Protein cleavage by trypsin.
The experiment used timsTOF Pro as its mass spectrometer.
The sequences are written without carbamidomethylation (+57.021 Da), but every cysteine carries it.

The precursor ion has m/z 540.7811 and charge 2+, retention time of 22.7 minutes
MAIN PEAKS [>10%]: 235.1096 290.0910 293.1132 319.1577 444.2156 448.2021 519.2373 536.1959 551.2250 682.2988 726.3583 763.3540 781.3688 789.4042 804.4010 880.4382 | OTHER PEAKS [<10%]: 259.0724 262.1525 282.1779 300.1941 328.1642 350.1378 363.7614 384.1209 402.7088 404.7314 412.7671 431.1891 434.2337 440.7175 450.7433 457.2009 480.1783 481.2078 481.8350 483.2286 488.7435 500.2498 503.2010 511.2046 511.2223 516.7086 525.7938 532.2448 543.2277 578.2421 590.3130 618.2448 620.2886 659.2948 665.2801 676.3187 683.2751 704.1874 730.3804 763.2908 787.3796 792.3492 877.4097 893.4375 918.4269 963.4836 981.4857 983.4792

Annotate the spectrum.
319.1577 y3 | 448.2021 y4 | 519.2373 y5 | 682.2988 y6 | 781.3688 y7 | 880.4382 y8 | 440.7175 y8 2+ | 981.4857 y9 | 300.1941 b3 | 665.2801 y6-NH3 | 763.3540 y7-H2O | 963.4836 y9-H2O | 282.1779 b3-H2O

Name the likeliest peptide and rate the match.
* VTVVYAEDGK, 0.99

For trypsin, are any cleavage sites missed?
Missed sites: 0.

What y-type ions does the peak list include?
y3, y4, y5, y6, y7, y8 and y9.